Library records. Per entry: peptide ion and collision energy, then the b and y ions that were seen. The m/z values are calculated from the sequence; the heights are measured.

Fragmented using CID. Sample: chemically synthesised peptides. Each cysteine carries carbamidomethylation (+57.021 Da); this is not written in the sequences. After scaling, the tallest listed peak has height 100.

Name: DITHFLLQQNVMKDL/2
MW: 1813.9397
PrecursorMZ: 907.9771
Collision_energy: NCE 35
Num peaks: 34
330.166 1 b_3
375.224 11 y_3
420.734 1 b_7^2+
424.221 1 y_7^2+
467.225 8 b_4
488.250 2 y_8^2+
506.264 12 y_4
601.334 2 y_10^2+
605.333 7 y_5
605.814 7 b_10^2+
614.293 18 b_5
655.349 13 b_11^2+
719.376 10 y_6
720.869 4 b_12^2+
727.377 29 b_6
743.398 17 y_12^2+
784.916 7 b_13^2+
793.922 20 y_13^2+
840.461 26 b_7
842.430 100 b_14^2+
847.434 11 y_7
850.464 9 y_14^2+
968.520 15 b_8
975.493 12 y_8
1088.577 20 y_9
1096.579 13 b_9
1201.661 18 y_10
1210.621 10 b_10
1309.690 35 b_11
1348.729 17 y_11
1440.730 32 b_12
1485.788 2 y_12
1568.825 1 b_13
1586.836 1 y_13

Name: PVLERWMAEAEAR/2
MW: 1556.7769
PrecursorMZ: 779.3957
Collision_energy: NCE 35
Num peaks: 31
246.156 45 y_2
310.213 4 b_3
375.199 5 y_3
389.182 6 y_7^2+
391.221 2 b_6^2+
439.255 3 b_4
446.236 43 y_4
456.742 4 b_7^2+
482.221 1 y_8^2+
492.260 6 b_8^2+
556.781 6 b_9^2+
560.272 44 y_9^2+
575.278 12 y_5
592.300 5 b_10^2+
595.356 26 b_5
624.793 6 y_10^2+
646.315 21 y_6
656.821 5 b_11^2+
681.335 7 y_11^2+
692.340 7 b_12^2+
730.869 13 y_12^2+
781.436 1 b_6
912.476 14 b_7
963.435 46 y_8
983.513 14 b_8
1112.556 64 b_9
1119.536 1 y_9
1183.593 13 b_10
1312.635 100 b_11
1361.663 1 y_11
1383.673 19 b_12

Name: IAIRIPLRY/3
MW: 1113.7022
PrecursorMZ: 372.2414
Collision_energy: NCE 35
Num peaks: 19
182.081 1 y_1
185.128 10 b_2
226.137 1 y_3^2+
227.660 1 b_4^2+
274.663 4 y_4^2+
284.202 2 b_5^2+
298.213 1 b_3
331.205 1 y_5^2+
332.729 1 b_6^2+
338.182 1 y_2
409.256 3 y_6^2+
451.266 1 y_3
454.314 1 b_4
465.798 100 y_7^2+
501.316 87 y_8^2+
548.319 4 y_4
567.398 1 b_5
661.403 1 y_5
664.450 1 b_6

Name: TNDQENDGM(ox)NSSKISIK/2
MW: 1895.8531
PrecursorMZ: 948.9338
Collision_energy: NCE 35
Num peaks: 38
331.125 6 b_3
347.229 25 y_3
459.183 7 b_4
460.313 23 y_4
512.279 1 y_9^2+
540.790 2 y_10^2+
588.226 25 b_5
588.408 25 y_5
598.303 1 y_11^2+
655.324 6 y_12^2+
675.440 9 y_6
702.269 10 b_6
719.281 2 b_13^2+
719.846 8 y_13^2+
762.472 21 y_7
775.823 31 b_14^2+
783.875 72 y_14^2+
817.296 59 b_7
819.339 9 b_15^2+
841.388 52 y_15^2+
874.317 12 b_8
875.881 10 b_16^2+
876.515 34 y_8
1021.353 1 b_9
1023.550 5 y_9
1080.572 100 y_10
1135.396 6 b_10
1195.599 14 y_11
1222.428 5 b_11
1309.460 30 b_12
1309.642 30 y_12
1437.555 4 b_13
1438.684 11 y_13
1550.639 30 b_14
1566.743 1 y_14
1637.671 7 b_15
1681.770 1 y_15
1750.755 6 b_16

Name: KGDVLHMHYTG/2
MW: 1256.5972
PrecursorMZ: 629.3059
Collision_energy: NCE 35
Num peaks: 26
177.087 1 y_2
186.124 1 b_2
257.155 1 b_5^2+
301.151 11 b_3
340.150 7 y_3
373.158 1 y_6^2+
391.205 1 b_7^2+
400.219 4 b_4
459.734 27 b_8^2+
477.209 12 y_4
479.234 1 y_8^2+
513.303 10 b_5
536.748 3 y_9^2+
541.266 100 b_9^2+
565.258 8 y_10^2+
591.790 51 b_10^2+
608.250 12 y_5
650.362 15 b_6
745.309 15 y_6
781.403 22 b_7
858.393 7 y_7
918.461 32 b_8
957.461 8 y_8
1072.488 1 y_9
1081.525 3 b_9
1129.510 9 y_10

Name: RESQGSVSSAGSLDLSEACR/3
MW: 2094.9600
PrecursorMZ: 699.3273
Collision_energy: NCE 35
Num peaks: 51
203.597 1 y_3^2+
251.124 1 b_4^2+
268.118 1 y_4^2+
286.151 1 b_2
323.151 2 b_6^2+
335.150 23 y_2
368.176 2 y_6^2+
373.183 5 b_3
406.187 36 y_3
416.201 5 b_8^2+
482.232 6 y_8^2+
495.236 7 b_10^2+
501.242 3 b_4
523.747 9 b_11^2+
535.229 64 y_4
554.259 10 y_10^2+
558.263 20 b_5
567.263 15 b_12^2+
589.777 7 y_11^2+
622.261 79 y_5
623.805 40 b_13^2+
633.293 7 y_12^2+
645.295 8 b_6
676.809 5 y_13^2+
681.318 100 b_14^2+
726.343 4 y_14^2+
735.345 26 y_6
737.860 79 b_15^2+
744.363 11 b_7
769.859 1 y_15^2+
781.376 64 b_16^2+
831.396 7 b_8
845.898 66 b_17^2+
850.372 69 y_7
862.399 4 y_17^2+
881.416 60 b_18^2+
918.428 5 b_9
961.431 41 b_19^2+
963.456 14 y_8
970.437 5 y_19^2+
989.465 7 b_10
1046.486 5 b_11
1050.488 6 y_9
1107.510 14 y_10
1133.518 3 b_12
1178.547 2 y_11
1246.602 2 b_13
1265.579 1 y_12
1352.611 1 y_13
1361.629 1 b_14
1474.713 1 b_15

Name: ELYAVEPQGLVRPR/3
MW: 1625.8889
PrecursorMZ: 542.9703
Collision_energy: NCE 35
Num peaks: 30
175.119 1 y_1
214.640 1 y_3^2+
243.134 2 b_2
264.174 1 y_4^2+
272.172 1 y_2
320.716 1 y_5^2+
349.227 1 y_6^2+
406.197 1 b_3
413.256 1 y_7^2+
428.273 1 y_3
461.783 15 y_8^2+
477.234 2 b_4
526.304 100 y_9^2+
575.838 33 y_10^2+
576.303 32 b_5
611.357 15 y_11^2+
640.425 1 y_5
678.370 1 b_12^2+
692.888 24 y_12^2+
697.447 1 y_6
705.345 1 b_6
726.896 1 b_13^2+
802.398 1 b_7
825.505 1 y_7
922.558 1 y_8
930.457 1 b_8
987.478 1 b_9
1051.601 1 y_9
1100.562 1 b_10
1150.669 1 y_10

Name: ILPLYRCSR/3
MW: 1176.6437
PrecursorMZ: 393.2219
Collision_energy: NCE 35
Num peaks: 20
131.579 1 y_2^2+
175.119 1 y_1
211.594 1 y_3^2+
227.175 14 b_2
262.151 1 y_2
289.645 1 y_4^2+
324.228 1 b_3
371.177 1 y_5^2+
378.742 1 b_6^2+
422.182 1 y_3
427.719 1 y_6^2+
437.312 1 b_4
458.757 1 b_7^2+
476.245 100 y_7^2+
502.273 1 b_8^2+
532.787 1 y_8^2+
578.283 1 y_4
600.376 1 b_5
741.346 1 y_5
951.483 1 y_7

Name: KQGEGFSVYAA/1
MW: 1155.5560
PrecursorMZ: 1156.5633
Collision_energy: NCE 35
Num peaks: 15
324.155 1 y_3
423.224 1 y_4
443.225 6 b_4
500.246 3 b_5
510.256 1 y_5
647.315 23 b_6
657.324 1 y_6
714.346 1 y_7
734.347 12 b_7
833.415 75 b_8
843.388 1 y_8
900.410 11 y_9
996.479 85 b_9
1028.468 15 y_10
1067.516 100 b_10

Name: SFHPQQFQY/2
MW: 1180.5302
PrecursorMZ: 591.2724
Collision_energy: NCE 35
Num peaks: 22
182.081 7 y_1
235.108 1 b_2
235.113 1 b_4^2+
299.143 1 b_5^2+
310.140 6 y_2
363.172 1 b_6^2+
372.167 6 b_3
436.706 12 b_7^2+
457.208 6 y_3
469.219 1 b_4
474.222 1 y_7^2+
500.735 100 b_8^2+
547.756 1 y_8^2+
585.267 1 y_4
597.278 4 b_5
713.325 1 y_5
725.337 19 b_6
810.378 5 y_6
872.405 22 b_7
947.437 1 y_7
1000.464 32 b_8
1094.505 1 y_8

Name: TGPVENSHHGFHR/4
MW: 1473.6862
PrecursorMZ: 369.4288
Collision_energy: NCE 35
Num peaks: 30
156.593 1 y_2^2+
159.076 7 b_2
175.119 1 y_1
230.127 1 y_3^2+
256.129 1 b_3
258.638 1 y_4^2+
264.133 1 y_6^3+
293.144 1 y_7^3+
312.178 1 y_2
327.167 2 y_5^2+
331.158 2 y_8^3+
355.198 1 b_4
388.512 1 b_11^3+
395.696 1 y_6^2+
407.195 3 y_10^3+
411.691 1 b_8^2+
434.199 1 b_12^3+
439.546 100 y_11^3+
458.553 26 y_12^3+
480.220 1 b_9^2+
484.240 1 b_5
496.234 3 y_8^2+
516.268 1 y_4
560.755 4 y_9^2+
582.265 1 b_11^2+
598.283 1 b_6
610.289 1 y_10^2+
650.794 1 b_12^2+
653.327 1 y_5
822.374 1 b_8